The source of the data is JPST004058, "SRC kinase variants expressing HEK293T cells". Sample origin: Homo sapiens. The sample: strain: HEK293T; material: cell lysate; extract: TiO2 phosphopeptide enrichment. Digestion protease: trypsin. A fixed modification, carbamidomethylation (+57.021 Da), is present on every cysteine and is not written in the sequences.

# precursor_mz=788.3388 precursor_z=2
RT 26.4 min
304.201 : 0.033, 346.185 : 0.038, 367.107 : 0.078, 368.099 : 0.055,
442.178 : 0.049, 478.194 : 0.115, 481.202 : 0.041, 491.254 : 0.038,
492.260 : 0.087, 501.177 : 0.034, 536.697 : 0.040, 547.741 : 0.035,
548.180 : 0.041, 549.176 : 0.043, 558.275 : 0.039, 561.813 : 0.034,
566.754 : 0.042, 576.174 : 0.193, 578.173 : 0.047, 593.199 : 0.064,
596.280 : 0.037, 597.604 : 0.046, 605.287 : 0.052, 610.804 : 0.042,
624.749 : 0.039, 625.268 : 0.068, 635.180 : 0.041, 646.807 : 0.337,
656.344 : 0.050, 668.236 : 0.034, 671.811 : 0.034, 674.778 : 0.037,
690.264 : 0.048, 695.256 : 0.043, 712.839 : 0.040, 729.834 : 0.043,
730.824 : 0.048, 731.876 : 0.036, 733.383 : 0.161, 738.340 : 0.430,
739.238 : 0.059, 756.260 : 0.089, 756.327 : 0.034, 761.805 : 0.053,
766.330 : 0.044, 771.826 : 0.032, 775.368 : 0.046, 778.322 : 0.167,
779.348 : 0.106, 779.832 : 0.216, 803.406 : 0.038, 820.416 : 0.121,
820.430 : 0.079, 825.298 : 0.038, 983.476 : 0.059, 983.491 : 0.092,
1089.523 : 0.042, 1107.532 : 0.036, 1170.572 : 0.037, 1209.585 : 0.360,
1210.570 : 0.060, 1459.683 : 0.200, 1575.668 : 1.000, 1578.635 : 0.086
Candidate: QGT[+79.9663]PEYSLETSAGR (0.90)
Modified residues: phosphorylation on T3 | Molecular formula: C62H99N18O28P | Calculated monoisotopic mass: 1574.6614 Da | Precursor error: +1.1 ppm | Explained intensity: 51% | Backbone bonds with an ion: 5 of 13 | Source protein: Homeobox protein Hox-B9 (HOXB9, P17482) | Position in protein: 131-144 | Protein's organism: Homo sapiens
Fragment assignments: b3 367.107, y5 491.254, b5-NH3 576.174, b5 593.199, y11-H2O^2 596.280, y11^2 605.287, y12-H3PO4^2 646.807, y7 733.383, b6-NH3 739.238, b6 756.260, p-H2O^2 779.348, p-NH3^2 779.832, y8 820.416, b7-H2O 825.298, y9 983.476, y11 1209.585, p 1575.668